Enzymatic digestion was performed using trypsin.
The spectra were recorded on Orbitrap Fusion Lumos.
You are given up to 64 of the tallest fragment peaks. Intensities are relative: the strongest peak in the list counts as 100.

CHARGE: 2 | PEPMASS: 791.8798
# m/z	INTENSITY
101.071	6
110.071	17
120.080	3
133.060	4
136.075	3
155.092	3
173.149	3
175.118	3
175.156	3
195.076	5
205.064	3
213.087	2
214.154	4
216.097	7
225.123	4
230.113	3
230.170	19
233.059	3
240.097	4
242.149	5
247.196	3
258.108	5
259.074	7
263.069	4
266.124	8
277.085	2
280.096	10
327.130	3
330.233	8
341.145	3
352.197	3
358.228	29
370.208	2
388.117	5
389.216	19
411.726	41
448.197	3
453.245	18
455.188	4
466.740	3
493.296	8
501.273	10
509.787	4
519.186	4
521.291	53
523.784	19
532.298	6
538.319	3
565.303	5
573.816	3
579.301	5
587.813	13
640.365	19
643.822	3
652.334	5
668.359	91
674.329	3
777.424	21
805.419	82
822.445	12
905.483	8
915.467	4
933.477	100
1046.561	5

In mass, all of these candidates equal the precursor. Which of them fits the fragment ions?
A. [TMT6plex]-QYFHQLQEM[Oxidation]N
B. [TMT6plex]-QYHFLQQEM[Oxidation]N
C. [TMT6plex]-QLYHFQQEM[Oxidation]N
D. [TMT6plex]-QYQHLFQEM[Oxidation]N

The answer is [TMT6plex]-QYFHQLQEM[Oxidation]N, option A.

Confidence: almost certain, 99%
Peak annotations:
133.060,y1
280.096,y2
358.228,b1
521.291,b2
668.359,b3
805.419,b4
933.477,b5
1046.561,b6
523.784,b6^2+
587.813,b7^2+
652.334,b8^2+
216.097,y2-CH4SO
263.069,y2-NH3
519.186,y4-H2O
915.467,b5-H2O
579.301,b7-NH3^2+
643.822,b8-NH3^2+
330.233,a1
493.296,a2
640.365,a3
777.424,a4
905.483,a5
214.154,QL-CO internal
230.113,QE-CO internal
240.097,QE-H2O internal
242.149,QL internal
258.108,QE internal
259.074,EM[Oxidation]-H2O internal
266.124,HQ internal
277.085,EM[Oxidation] internal
370.208,QLQ internal
448.197,YFH internal
101.071,imm(Q)
110.071,imm(H)
120.080,imm(F)
136.075,imm(Y)
230.170,whole tag